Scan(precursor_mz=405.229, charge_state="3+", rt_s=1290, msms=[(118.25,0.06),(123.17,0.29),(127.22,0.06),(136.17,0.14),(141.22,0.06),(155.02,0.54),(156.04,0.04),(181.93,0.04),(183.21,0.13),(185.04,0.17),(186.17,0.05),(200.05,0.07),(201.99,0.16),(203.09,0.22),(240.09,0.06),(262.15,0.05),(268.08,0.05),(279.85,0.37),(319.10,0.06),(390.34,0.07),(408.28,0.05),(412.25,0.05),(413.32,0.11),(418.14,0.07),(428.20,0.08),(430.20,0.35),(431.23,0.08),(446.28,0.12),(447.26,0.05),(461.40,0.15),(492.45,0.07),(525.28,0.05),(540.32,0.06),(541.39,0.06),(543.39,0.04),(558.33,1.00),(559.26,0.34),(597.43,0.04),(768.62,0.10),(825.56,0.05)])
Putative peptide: VMGTGPIPASRK
Posterior probability: 99%
Modified residues: none; Chemical formula: C52H92N16O15S; Monoisotopic mass: 1212.6649 Da; Intensity explained: 50%; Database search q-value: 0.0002; Measured neutral mass: 1212.665 Da; Order taken from the database: V1-M2, G3-T4, S10-K12
Peak annotations: y3+ (390.34), y4+ (461.40), y5+ (558.33), y5++ (279.85), y7+ (768.62), y8+ (825.56), y10++ (492.45), b5+ (446.28), b6+ (543.39), y5-H2O+ (540.32), y5-NH3+ (541.39), b5-H2O+ (428.20), a2+ (203.09), b5+ isotope (447.26), y5+ isotope (559.26)

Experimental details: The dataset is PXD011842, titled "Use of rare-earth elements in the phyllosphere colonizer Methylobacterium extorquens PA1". The sample analysed here came from Methylorubrum extorquens PA1. The sample: strain: PA1; material: bacterial cells; setting: in planta (Arabidopsis thaliana phyllosphere). The peptides result from digestion with trypsin. Setup: Orbitrap Fusion, HCD. MS2 resolution: low (0.5 m/z tolerance).